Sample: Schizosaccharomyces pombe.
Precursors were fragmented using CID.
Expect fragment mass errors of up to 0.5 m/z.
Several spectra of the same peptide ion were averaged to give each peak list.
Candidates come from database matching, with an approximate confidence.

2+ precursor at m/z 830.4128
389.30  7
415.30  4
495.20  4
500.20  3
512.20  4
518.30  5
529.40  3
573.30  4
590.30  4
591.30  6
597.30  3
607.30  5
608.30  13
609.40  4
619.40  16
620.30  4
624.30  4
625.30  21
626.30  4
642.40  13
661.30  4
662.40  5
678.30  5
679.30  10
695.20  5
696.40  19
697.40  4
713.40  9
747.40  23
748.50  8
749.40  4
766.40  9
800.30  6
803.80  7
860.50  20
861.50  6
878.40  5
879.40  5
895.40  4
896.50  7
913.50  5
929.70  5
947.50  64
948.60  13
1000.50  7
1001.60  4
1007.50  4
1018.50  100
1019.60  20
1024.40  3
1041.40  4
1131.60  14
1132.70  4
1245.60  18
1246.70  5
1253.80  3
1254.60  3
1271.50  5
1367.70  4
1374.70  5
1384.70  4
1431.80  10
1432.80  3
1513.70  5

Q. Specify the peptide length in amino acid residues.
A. 15 residues.

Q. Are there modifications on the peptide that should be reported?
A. No modification to report.

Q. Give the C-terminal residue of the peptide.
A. Lysine [K].

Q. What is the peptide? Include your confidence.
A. NNGENIASLQTEIEK
Certainty: 99%

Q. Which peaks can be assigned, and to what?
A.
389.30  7 [y3]
415.30  4 [b4]
495.20  4 [n/a]
500.20  3 [y4-18]
512.20  4 [b5-17]
518.30  5 [y4]
529.40  3 [b5]
573.30  4 [n/a]
590.30  4 [n/a]
591.30  6 [n/a]
597.30  3 [n/a]
607.30  5 [n/a]
608.30  13 [n/a]
609.40  4 [n/a]
619.40  16 [y5]
620.30  4 [y5+i]
624.30  4 [b6-18]
625.30  21 [b6-17]
626.30  4 [b6-17+i]
642.40  13 [b6]
661.30  4 [n/a]
662.40  5 [n/a]
678.30  5 [n/a]
679.30  10 [n/a]
695.20  5 [b7-18]
696.40  19 [b7-17]
697.40  4 [b7-17+i]
713.40  9 [b7]
747.40  23 [y6]
748.50  8 [y6+i]
749.40  4 [n/a]
766.40  9 [n/a]
800.30  6 [b8]
803.80  7 [n/a]
860.50  20 [y7]
861.50  6 [y7+i]
878.40  5 [n/a]
879.40  5 [n/a]
895.40  4 [b9-18]
896.50  7 [b9-17]
913.50  5 [b9]
929.70  5 [n/a]
947.50  64 [y8]
948.60  13 [y8+i]
1000.50  7 [y9-18]
1001.60  4 [n/a]
1007.50  4 [n/a]
1018.50  100 [y9]
1019.60  20 [y9+i]
1024.40  3 [b10-17]
1041.40  4 [b10]
1131.60  14 [y10]
1132.70  4 [y10+i]
1245.60  18 [y11]
1246.70  5 [y11+i]
1253.80  3 [n/a]
1254.60  3 [n/a]
1271.50  5 [b12]
1367.70  4 [b13-17]
1374.70  5 [y12]
1384.70  4 [b13]
1431.80  10 [y13]
1432.80  3 [y13+i]
1513.70  5 [b14]

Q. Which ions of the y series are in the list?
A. y3, y4, y5, y6, y7, y8, y9, y10, y11, y12 and y13.

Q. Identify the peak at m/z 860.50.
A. The peak at m/z 860.50 is y7: the last 7 residues (LQTEIEK), charge 1+.

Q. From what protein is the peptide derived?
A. Sporulation-specific protein 15 (spo15, Q10411), residues 1022 to 1036.

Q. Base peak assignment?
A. The ion observed at m/z 1018.50 is y9. It represents the last 9 residues (ASLQTEIEK), charge 1+.